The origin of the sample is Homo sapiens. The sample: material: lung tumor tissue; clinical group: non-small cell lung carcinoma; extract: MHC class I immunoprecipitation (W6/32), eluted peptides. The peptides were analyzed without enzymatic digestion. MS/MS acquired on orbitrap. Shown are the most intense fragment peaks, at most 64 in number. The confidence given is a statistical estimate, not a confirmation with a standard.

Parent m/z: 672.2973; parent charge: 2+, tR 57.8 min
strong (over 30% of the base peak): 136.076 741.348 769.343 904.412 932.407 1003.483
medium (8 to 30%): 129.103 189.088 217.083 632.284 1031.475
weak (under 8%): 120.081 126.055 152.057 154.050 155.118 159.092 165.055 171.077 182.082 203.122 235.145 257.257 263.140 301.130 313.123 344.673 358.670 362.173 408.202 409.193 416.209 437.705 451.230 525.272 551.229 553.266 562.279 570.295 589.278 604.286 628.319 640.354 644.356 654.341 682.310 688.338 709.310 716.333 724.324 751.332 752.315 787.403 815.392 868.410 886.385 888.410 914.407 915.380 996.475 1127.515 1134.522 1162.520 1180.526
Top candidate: SEMQRHYVMY, 0.99
Formula: C58H86N16O17S2
Bonds covered: 8 of 9
Organism: Homo sapiens
Precursor neutral mass: 1342.580 Da
Residues whose order the peaks leave open: S1-E2
Peak labels: 182.082 (y1); 313.123 (y2); 868.410 (y6); 996.475 (y7); 1127.515 (y8); 217.083 (b2); 632.284 (b5); 769.343 (b6); 932.407 (b7); 1031.475 (b8); 1162.520 (b9); 751.332 (b6-H2O); 752.315 (b6-NH3); 915.380 (b7-NH3); 189.088 (a2); 604.286 (a5); 741.348 (a6); 904.412 (a7); 1003.483 (a8); 1134.522 (a9); 235.145 (int. YV-CO); 263.140 (int. YV); 301.130 (int. HY); 416.209 (int. MQR); 553.266 (int. MQRH); 136.076 (imm(Y))